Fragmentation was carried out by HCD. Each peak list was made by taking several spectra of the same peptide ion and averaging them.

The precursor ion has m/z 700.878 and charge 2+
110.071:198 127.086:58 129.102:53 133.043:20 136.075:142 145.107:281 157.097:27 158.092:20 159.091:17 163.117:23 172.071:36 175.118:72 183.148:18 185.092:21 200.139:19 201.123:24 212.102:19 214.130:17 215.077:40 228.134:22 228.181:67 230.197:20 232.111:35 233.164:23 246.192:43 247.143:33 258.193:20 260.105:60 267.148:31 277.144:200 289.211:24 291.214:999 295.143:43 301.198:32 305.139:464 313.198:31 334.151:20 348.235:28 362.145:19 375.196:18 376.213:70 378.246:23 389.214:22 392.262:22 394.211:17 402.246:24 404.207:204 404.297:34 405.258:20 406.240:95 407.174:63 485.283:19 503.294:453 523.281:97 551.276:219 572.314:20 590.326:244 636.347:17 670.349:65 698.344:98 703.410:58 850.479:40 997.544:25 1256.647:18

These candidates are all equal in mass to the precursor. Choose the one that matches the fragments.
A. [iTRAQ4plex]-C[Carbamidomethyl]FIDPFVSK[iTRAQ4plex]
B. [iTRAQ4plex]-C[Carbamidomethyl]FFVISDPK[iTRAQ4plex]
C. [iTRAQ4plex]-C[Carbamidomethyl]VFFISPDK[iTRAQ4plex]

C: [iTRAQ4plex]-C[Carbamidomethyl]VFFISPDK[iTRAQ4plex].

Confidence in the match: firm, 99%
Interpreted peaks:
* 133.043 = Imm-C(cam)
* 145.107 = whole tag
* 157.097 = internal SP-CO
* 185.092 = internal SP
* 201.123 = internal IS
* 247.143 = internal VF
* 267.148 = internal FF-CO
* 277.144 = a1
* 291.214 = y1
* 295.143 = internal FF
* 305.139 = b1
* 376.213 = a2
* 389.214 = y2-NH3
* 394.211 = internal VFF
* 404.207 = b2
* 406.240 = y2
* 485.283 = y3-H2O
* 503.294 = y3
* 523.281 = a3
* 551.276 = b3
* 572.314 = y4-H2O
* 590.326 = y4
* 670.349 = a4
* 698.344 = b4
* 703.410 = y5
* 850.479 = y6
* 997.544 = y7